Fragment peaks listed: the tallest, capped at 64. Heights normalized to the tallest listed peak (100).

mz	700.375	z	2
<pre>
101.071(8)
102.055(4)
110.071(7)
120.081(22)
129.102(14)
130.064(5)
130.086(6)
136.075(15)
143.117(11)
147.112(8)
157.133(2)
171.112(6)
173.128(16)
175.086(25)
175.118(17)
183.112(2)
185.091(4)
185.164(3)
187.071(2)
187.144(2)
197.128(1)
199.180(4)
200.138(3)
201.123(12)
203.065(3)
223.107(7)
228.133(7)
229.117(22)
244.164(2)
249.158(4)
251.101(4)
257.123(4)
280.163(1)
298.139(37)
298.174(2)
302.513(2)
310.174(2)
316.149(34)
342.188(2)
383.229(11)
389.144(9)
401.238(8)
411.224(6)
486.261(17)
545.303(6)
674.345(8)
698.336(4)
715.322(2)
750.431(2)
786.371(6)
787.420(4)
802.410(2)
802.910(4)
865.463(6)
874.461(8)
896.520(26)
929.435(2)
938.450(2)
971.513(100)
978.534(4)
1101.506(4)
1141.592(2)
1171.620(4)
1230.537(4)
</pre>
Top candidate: LDSIPSIEAALDR
Conf.: firm
Modified residues: none | Formula: C60H102N16O22 | Calculated mass: 1398.7355 Da | Matched intensity: 49% | Backbone bonds with an ion: 7 of 12 | From protein: Phosphoribosylformylglycinamidine synthase (A0A7M7QV66) | Taxon: Nasonia vitripennis | Observed mass: 1398.735 Da
Assigned peaks:
| m/z | ion |
|---|---|
| 175.12 | y1 |
| 545.30 | y5 |
| 674.35 | y6 |
| 874.46 | y8 |
| 971.51 | y9 |
| 486.26 | y9²⁺ |
| 1171.62 | y11 |
| 229.12 | b2 |
| 316.15 | b3 |
| 298.14 | b3-H2O |
| 411.22 | b4-H2O |
| 201.12 | a2 |
| 185.09 | internal PS |
| 203.07 | internal DS |
| 280.16 | internal SIP-H2O |
| 298.17 | internal SIP |
| 102.06 | immonium E |

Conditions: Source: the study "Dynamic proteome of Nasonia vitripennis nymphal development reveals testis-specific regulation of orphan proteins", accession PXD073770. Sample species: Nasonia vitripennis. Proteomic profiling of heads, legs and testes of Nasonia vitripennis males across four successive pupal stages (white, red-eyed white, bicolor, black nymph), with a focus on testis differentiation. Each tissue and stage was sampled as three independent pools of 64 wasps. Digestion enzyme: trypsin. Data acquired on Q Exactive HF.